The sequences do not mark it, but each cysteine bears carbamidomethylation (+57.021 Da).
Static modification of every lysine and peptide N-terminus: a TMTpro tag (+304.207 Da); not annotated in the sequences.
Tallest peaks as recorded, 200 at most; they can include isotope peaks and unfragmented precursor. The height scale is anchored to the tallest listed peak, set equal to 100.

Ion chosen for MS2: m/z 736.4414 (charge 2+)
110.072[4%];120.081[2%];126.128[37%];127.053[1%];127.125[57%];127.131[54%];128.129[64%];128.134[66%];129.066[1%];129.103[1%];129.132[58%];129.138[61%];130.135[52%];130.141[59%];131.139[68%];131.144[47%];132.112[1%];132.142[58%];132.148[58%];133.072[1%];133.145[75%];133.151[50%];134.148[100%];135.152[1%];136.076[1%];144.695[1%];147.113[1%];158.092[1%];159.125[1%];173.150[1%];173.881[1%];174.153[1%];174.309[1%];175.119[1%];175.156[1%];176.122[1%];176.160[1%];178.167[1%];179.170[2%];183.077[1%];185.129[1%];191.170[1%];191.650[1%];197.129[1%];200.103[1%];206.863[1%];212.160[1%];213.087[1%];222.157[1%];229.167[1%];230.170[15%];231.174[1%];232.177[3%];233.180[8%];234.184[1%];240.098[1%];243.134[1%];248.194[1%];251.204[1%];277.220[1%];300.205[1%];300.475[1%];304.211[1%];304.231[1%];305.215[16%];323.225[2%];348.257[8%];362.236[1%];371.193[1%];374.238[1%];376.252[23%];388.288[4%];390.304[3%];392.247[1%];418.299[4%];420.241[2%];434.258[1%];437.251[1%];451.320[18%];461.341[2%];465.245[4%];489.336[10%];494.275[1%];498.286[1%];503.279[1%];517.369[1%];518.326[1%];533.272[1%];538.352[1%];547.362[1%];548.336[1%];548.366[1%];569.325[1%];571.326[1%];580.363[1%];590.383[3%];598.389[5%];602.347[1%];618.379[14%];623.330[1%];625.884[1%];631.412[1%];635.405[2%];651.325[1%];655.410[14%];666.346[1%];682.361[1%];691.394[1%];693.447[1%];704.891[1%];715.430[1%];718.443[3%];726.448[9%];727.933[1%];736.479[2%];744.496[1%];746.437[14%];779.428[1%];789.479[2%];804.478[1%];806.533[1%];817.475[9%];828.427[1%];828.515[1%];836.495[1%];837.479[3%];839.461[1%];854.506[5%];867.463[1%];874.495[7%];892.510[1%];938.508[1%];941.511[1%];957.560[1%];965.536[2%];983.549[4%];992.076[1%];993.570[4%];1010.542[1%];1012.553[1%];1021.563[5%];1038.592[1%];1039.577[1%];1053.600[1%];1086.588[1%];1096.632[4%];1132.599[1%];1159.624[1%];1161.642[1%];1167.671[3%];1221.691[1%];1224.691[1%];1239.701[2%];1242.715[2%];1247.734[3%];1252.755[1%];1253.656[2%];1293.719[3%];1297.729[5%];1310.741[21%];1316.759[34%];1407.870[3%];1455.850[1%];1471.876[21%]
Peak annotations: 451.320 (y1 +K), 598.389 (y2 +F), 655.410 (y3 +G), 726.448 (y4 +A), 854.506 (y5 +Q), 983.549 (y6 +E), 1096.632 (y7 +L), 376.252 (b1 +A), 489.336 (b2 +L), 618.379 (b3 +E), 746.437 (b4 +Q), 817.475 (b5 +A), 874.495 (b6 +G), 1021.563 (b7 +F), 837.479 (y5-NH3), 965.536 (y6-H2O), 348.257 (a1), 461.341 (a2), 590.383 (a3), 718.443 (a4), 789.479 (a5), 993.570 (a7), 727.933 (precursor-NH3²⁺), 1471.876 (precursor), 129.066 (int AG), 200.103 (int QA), 243.134 (int LE), 371.193 (int LEQ), 120.081 (imm(F)), 305.215 (intact tag), 126.128 (tag reporter), 127.125 (tag reporter), 127.131 (tag reporter), 128.129 (tag reporter), 128.134 (tag reporter), 129.132 (tag reporter), 129.138 (tag reporter), 130.135 (tag reporter), 130.141 (tag reporter), 131.139 (tag reporter), 131.144 (tag reporter), 132.142 (tag reporter), 132.148 (tag reporter), 133.145 (tag reporter), 133.151 (tag reporter), 134.148 (tag reporter), 135.152 (tag reporter)
Likeliest peptide: ALEQAGFK, confident
Modifications: only the fixed ones | Precursor error: -0.6 ppm | Intensity explained: 86% | Backbone bonds with an ion: 7 of 7 | Source protein: Calpain-2 catalytic subunit (LOC103056946, A0A9F2NI13) | Protein positions: 630-637 | Organism: Python bivittatus | Order taken from the database: none

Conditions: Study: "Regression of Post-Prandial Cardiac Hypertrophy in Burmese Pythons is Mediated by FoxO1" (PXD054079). Organism of origin: Python bivittatus. Recorded for this sample: material: heart ventricle tissue; mixed: pooled feeding timepoints (TMT multiplex). Digest: trypsin. The data come from Q Exactive HF-X. Note that fragments of known charge are reported as if singly charged.